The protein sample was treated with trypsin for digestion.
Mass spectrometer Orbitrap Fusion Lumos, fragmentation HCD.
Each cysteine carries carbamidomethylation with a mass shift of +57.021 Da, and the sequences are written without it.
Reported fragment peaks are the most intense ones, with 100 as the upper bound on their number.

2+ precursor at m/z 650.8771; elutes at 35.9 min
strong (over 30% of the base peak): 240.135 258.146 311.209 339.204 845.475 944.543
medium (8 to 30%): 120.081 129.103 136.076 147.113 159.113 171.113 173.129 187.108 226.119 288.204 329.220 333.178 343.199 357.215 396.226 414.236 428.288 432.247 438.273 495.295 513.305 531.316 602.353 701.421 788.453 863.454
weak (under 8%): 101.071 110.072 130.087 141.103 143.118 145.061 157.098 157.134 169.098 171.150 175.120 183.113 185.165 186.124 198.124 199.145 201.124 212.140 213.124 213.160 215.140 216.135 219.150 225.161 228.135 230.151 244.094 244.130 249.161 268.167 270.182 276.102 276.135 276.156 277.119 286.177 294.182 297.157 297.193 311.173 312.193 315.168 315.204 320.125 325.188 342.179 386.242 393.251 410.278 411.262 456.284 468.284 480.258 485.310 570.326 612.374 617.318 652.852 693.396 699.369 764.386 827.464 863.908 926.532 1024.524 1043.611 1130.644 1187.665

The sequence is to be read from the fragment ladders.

With m/z 650.8771 and charge 2+, the precursor has a neutral mass of 1299.740 Da.

y series, C-terminal residue first, counted from water plus a proton (19.018):
y1 147.113: +128.095 = K
y2 276.156: +129.043 = E
y3 333.178: +57.022 = G
y4 432.247: +99.069 = V
y5 531.316: +99.069 = V
y6 602.353: +71.037 = A
y7 701.421: +99.068 = V
y8 788.453: +87.032 = S
y9 845.475: +57.022 = G
y10 944.543: +99.068 = V
y11 1043.611: +99.068 = V
y12 1130.644: +87.033 = S
y13 1187.665: +57.021 = G
What is left from the last y ion to MH+: 113.08 = L/I

With a proton (1.007) as the starting point, the b ladder from the N-terminus reads:
b2 171.113: +170.106 = a gap consistent with A + V, or G + L/I
b3 258.146: +87.033 = S
b4 357.215: +99.069 = V
b5 456.284: +99.069 = V
b6 513.305: +57.021 = G

Record: peptide LGSVVGSVAVVGEK, matched; mass 1299.740 Da, calculated. Note that the steps do not separate L from I.

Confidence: very strong, 99%
Peak labels: 129.103 is y1-H2O, 130.087 is y1-NH3, 143.118 is a2, 145.061 is internal GS, 147.113 is y1, 157.098 is internal VG, 159.113 is internal SV-CO, 169.098 is internal SV-H2O, 171.113 is b2, 171.150 is internal VV-CO, 187.108 is internal SV, 199.145 is internal VV, 226.119 is internal GSV-H2O, 230.151 is a3, 240.135 is b3-H2O, 244.130 is internal GSV, 258.146 is b3, 268.167 is internal SVV-H2O, 270.182 is internal VAV, 276.156 is y2, 286.177 is internal SVV, 315.168 is y3-H2O, 329.220 is a4, 333.178 is y3, 339.204 is b4-H2O, 343.199 is internal GSVV, 357.215 is b4, 414.236 is y4-H2O, 428.288 is a5, 432.247 is y4, 438.273 is b5-H2O, 456.284 is b5, 485.310 is a6, 495.295 is b6-H2O, 513.305 is b6, 531.316 is y5, 602.353 is y6, 701.421 is y7, 788.453 is y8, 827.464 is y9-H2O, 845.475 is y9, 926.532 is y10-H2O, 944.543 is y10, 1043.611 is y11, 1130.644 is y12, 1187.665 is y13